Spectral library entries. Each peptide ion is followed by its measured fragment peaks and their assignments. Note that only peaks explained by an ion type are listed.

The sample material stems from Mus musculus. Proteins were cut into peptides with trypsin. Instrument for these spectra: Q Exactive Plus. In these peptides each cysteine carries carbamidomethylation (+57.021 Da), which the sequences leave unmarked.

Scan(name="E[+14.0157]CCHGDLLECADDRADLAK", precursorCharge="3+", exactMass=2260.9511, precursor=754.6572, peaks=[
    (218.150,83.2,"y2"),
    (276.102,16.7,"a2"),
    (304.095,26.4,"b2"),
    (331.233,100.0,"y3"),
    (394.714,32.3,"y7^2+"),
    (458.200,15.4,"internal ADDR"),
    (583.172,23.5,"b4-18"),
    (771.403,43.8,"y7-17"),
    (788.427,28.5,"y7"),
    (831.392,45.7,"y15^2+"),
    (868.306,43.3,"b7-18"),
    (885.442,27.0,"y8-18"),
    (886.315,45.7,"b7"),
    (899.923,15.8,"y16^2+"),
    (903.455,29.4,"y8"),
    (957.369,33.2,"b16-18^2+"),
    (966.366,45.6,"b16^2+"),
    (974.486,35.2,"y9"),
    (999.405,43.6,"b8"),
    (1110.443,15.1,"b9-18"),
    (1117.493,14.3,"y10-17"),
    (1128.447,28.0,"b9"),
    (1134.518,50.6,"y10"),
    (1246.542,16.3,"y11-17"),
    (1263.574,29.4,"y11")
])
Conf.: 90%